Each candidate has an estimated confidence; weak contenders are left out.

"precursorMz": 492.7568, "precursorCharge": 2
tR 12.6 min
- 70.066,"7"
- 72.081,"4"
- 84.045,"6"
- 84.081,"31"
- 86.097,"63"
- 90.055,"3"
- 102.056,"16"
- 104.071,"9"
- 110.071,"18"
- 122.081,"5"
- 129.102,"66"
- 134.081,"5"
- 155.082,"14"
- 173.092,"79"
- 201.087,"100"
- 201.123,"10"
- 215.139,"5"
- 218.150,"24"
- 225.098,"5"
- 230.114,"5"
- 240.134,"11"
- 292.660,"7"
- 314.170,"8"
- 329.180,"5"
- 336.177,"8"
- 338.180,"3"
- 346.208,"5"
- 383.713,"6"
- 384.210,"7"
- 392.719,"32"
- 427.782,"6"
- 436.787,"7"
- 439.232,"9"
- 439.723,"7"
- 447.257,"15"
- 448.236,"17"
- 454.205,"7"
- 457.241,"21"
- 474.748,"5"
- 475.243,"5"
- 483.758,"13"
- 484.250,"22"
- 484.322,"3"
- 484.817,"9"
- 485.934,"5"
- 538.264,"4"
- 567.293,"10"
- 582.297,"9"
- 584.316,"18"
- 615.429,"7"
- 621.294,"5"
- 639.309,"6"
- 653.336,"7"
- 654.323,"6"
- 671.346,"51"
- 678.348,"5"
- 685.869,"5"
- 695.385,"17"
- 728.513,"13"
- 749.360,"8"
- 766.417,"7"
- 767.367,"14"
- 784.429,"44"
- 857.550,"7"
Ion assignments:
ion	m/z
y1+	90.055
y2+	218.150
y3+	346.208
y4+	447.257
y5+	584.316
y5++	292.660
y6+	671.346
y6++	336.177
y7+	784.429
y7++	392.719
y8++	457.241
b2+	201.087
b3+	314.170
b5+	538.264
b6+	639.309
b7+	767.367
b8++	448.236
y2-NH3+	201.123
y3-NH3+	329.180
y5-NH3+	567.293
y6-H2O+	653.336
y6-NH3+	654.323
y7-H2O+	766.417
y7-H2O++	383.713
y7-NH3++	384.210
b6-H2O+	621.294
b7-H2O+	749.360
b8-H2O++	439.232
b8-NH3++	439.723
a2+	173.092
parent-H2O++	483.758
parent-NH3++	484.250
int(SH)	225.098
int(TQ)	230.114
int(ISH)	338.180
int(SHTQ)	454.205
immonium E-H2O	84.045
immonium K-NH3	84.081
immonium L/I	86.097
immonium E	102.056
immonium H	110.071
Likeliest peptide: AEISHTQKA
Probability correct: 90%
Competing matches: n/a
Modifications: none
Monoisotopic mass: 983.5036 Da
Intensity explained: 76%

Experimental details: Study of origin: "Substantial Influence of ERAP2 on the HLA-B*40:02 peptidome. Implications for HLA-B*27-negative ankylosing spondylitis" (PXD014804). Taxonomy: Homo sapiens. The sample: strain: HMy2.C1R transfected with HLA-B*40:02; material: B lymphoblastoid cells; extract: HLA class I-bound peptides (W6/32 immunoaffinity, acid elution). The peptides were measured without protease digestion. Instrument: Q Exactive, HCD.